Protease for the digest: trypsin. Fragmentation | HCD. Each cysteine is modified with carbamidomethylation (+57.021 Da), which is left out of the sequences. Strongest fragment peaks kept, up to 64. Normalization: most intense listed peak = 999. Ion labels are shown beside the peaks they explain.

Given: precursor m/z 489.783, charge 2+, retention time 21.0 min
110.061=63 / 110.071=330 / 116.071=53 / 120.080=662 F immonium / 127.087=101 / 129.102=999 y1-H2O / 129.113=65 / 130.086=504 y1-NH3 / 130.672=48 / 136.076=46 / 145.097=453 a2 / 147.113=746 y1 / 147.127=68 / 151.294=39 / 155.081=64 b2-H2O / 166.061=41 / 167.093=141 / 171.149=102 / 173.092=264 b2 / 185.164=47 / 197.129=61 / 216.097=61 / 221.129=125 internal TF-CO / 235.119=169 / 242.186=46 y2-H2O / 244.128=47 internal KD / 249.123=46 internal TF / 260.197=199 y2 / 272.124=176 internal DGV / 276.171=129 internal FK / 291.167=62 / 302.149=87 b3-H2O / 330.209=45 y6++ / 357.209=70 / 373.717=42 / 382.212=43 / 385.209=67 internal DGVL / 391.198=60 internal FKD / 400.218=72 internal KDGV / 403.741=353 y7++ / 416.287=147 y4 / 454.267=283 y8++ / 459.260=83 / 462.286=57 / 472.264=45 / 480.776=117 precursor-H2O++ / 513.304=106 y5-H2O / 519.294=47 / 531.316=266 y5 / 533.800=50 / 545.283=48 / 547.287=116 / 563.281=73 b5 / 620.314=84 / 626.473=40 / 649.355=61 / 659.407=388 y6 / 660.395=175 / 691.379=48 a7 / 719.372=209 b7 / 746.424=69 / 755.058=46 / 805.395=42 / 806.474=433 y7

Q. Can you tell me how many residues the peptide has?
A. It contains 9 residues.

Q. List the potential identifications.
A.
1. ATFKDGVLK 0.99

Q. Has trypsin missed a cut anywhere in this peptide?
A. The enzyme failed to cut after K4, giving a count of 1.

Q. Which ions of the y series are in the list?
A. y1, y2, y4, y5, y6, y7 and y8.

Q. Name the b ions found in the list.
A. b2, b5 and b7.

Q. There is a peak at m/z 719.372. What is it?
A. m/z 719.372 is identified as b7, representing the first 7 residues (ATFKDGV), charge 1+.